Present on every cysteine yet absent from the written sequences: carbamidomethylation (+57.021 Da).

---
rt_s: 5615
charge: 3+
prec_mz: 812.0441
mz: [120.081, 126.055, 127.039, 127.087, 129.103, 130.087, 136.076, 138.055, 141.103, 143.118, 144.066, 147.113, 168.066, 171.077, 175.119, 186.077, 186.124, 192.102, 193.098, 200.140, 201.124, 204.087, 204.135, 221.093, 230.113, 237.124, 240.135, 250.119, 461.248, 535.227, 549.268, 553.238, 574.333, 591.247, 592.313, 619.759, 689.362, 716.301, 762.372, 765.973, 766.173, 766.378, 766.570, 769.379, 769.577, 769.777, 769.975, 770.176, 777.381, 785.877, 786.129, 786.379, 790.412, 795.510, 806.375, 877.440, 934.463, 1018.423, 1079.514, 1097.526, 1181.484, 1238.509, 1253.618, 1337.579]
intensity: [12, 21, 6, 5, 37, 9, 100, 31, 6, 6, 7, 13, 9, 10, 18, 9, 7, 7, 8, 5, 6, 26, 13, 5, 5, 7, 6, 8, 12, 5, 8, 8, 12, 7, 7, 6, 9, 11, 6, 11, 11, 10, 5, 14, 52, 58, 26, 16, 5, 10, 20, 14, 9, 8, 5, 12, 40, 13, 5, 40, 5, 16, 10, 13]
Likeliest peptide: HDNSVYTSNYGVYGSTDISAQR
Probability: 99%
Could also be: none in contention
Modified residues: none | Formula: C103H152N30O39 | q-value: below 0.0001 | Residues the ladder does not order: H1-V5, T7-N9, S19-Q21
Peak annotations: 136.076 imm(Y), 175.119 y1, 461.248 y4, 535.227 b5-H2O, 549.268 y10^2, 553.238 b5, 574.333 y5, 591.247 b10^2, 619.759 b11^2, 689.362 y6, 716.301 b6, 790.412 y7, 877.440 y8, 934.463 y9, 1018.423 b9, 1079.514 y10-H2O, 1097.526 y10, 1181.484 b10, 1238.509 b11, 1253.618 y12, 1337.579 b12

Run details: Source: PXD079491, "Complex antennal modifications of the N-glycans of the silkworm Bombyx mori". The sample was sourced from Bombyx mori. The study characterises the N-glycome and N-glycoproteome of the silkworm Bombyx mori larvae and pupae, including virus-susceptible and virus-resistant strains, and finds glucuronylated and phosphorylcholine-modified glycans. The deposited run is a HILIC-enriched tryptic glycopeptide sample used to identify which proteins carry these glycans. Sample conditions: extract: HILIC glycopeptide enrichment, trypsin in-solution digest. The digestion used trypsin. Mass spectrometer Q Exactive HF, fragmentation HCD.